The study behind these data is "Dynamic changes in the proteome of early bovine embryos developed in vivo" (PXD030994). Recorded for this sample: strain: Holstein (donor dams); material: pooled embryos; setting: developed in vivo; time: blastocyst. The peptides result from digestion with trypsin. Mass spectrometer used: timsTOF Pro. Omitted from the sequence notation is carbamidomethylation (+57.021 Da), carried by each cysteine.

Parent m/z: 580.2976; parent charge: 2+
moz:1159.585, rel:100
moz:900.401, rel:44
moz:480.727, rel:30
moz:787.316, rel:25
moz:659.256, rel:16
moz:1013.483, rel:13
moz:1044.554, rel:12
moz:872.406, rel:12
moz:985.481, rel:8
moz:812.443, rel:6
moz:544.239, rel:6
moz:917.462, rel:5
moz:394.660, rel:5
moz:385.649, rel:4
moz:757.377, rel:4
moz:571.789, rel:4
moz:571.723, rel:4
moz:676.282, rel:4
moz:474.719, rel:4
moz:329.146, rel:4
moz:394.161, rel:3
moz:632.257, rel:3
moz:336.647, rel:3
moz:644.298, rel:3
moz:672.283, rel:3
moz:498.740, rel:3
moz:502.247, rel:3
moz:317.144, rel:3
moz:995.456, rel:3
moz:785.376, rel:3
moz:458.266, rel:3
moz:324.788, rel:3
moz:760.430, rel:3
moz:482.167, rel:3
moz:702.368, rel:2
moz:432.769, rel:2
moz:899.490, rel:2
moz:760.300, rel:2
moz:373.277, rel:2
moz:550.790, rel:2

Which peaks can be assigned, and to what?
373.277 y3 +LIK
458.266 y7²⁺
1044.554 y8 +E
659.256 b5
787.316 b6 +Q
394.161 b6²⁺
900.401 b7 +L
1013.483 b8 +I
385.649 b6-NH3²⁺
872.406 a7
985.481 a8
571.789 prec-NH3²⁺
1159.585 prec

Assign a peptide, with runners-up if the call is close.
- DEREEQLIK: 99%